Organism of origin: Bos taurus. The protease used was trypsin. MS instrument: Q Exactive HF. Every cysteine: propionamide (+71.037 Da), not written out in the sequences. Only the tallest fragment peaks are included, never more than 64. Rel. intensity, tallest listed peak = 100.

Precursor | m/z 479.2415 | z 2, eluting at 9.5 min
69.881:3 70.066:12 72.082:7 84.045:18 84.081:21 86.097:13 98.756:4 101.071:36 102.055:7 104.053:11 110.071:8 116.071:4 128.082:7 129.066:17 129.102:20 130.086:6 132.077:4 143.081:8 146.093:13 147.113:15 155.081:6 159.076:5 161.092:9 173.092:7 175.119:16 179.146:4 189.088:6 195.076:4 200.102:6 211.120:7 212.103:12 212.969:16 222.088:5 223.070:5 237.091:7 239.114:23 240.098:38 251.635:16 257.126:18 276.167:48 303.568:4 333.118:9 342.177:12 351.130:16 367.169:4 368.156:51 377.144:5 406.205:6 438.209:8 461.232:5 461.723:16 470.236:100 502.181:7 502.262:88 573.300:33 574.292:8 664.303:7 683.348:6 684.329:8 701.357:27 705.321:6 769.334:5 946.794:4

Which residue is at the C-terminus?
R, that is, arginine.

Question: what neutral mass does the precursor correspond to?
Take the m/z, subtract 1.00728, multiply what remains by 2, and you get 956.468 Da.

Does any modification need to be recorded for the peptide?
No, there is none to report.

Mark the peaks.
175.119: y_1 | 276.167: y_2 | 502.262: y_4 | 251.635: y_4++ | 573.300: y_5 | 701.357: y_6 | 257.126: b_2 | 683.348: y_6-H2O | 684.329: y_6-NH3 | 342.177: y_6-H2O++ | 406.205: y_7-H2O++ | 239.114: b_2-H2O | 240.098: b_2-NH3 | 367.169: b_3-H2O | 368.156: b_3-NH3 | 438.209: b_4-H2O | 664.303: b_6-H2O | 101.071: a_1 | 470.236: precursor-H2O++ | 200.102: internal QA | 70.066: immonium P | 84.045: immonium E-H2O | 102.055: immonium E

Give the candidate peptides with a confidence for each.
QQQAPETR (almost certain)

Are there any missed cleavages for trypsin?
Zero.

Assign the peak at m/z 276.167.
m/z 276.167, ion y_2, the last 2 residues (TR), charge 1+.

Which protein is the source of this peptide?
Major facilitator superfamily domain-containing protein 10 (MFSD10, Q0P5M9), residues 17 to 24.

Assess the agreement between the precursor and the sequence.
The m/z should be 479.2411 in theory, so the error is +0.9 ppm.